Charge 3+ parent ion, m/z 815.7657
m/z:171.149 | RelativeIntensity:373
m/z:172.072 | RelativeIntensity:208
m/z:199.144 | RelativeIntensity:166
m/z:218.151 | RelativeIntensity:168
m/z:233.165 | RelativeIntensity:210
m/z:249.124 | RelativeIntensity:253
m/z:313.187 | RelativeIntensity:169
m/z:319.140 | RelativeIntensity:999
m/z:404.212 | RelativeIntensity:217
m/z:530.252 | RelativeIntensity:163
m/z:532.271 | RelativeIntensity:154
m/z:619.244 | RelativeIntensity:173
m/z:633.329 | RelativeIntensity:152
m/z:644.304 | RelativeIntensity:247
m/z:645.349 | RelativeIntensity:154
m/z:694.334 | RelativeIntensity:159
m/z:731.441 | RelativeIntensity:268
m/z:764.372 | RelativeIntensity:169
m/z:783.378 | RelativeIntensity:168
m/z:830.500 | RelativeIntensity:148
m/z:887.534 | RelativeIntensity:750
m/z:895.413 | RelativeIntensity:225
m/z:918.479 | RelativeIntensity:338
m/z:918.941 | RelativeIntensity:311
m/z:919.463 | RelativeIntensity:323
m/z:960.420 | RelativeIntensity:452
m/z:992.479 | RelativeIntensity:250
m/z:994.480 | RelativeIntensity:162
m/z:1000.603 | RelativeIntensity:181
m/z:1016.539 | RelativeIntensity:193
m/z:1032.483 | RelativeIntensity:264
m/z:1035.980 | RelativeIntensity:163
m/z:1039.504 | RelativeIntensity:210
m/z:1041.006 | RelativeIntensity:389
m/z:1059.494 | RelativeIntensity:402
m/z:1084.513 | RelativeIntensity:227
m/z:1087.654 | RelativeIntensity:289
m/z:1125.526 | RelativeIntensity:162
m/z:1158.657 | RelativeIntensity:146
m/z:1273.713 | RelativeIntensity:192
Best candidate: SMERDPPFVLDASLGVISRVEK
Confidence: 0.90
PTMs: none | Elemental formula: C107H177N29O34S | Theoretical neutral mass: 2444.2733 Da | Error: +0.8 ppm | Backbone bonds with an ion: 10 of 21 | Protein match: Phosphatidylinositol-3,5-bisphosphate 3-phosphatase MTMR2 (Mtmr2, Q9Z2D1) | Species: Mus musculus | Residues the ladder does not order: S1-D5, P6-F8, I17-K22
Peak identities: {"b9²⁺": 530.252, "b5": 619.244, "b11²⁺": 644.304, "y6": 731.441, "y7": 830.500, "y8": 887.534, "b8": 960.420, "y9": 1000.603, "b9": 1059.494, "y10": 1087.654, "y12": 1273.713}

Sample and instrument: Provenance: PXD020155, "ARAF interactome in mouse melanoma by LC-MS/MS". This sample is of Mus musculus origin. Sample conditions: strain: NRAS-mutated mouse melanoma cells; material: cultured melanoma cells; medium: HAM F-12 with 10% fetal bovine serum; extract: anti-ARAF immunoprecipitation, on-bead tryptic digest. Proteins were digested with trypsin. Run on Q Exactive HF-X, fragmented with HCD.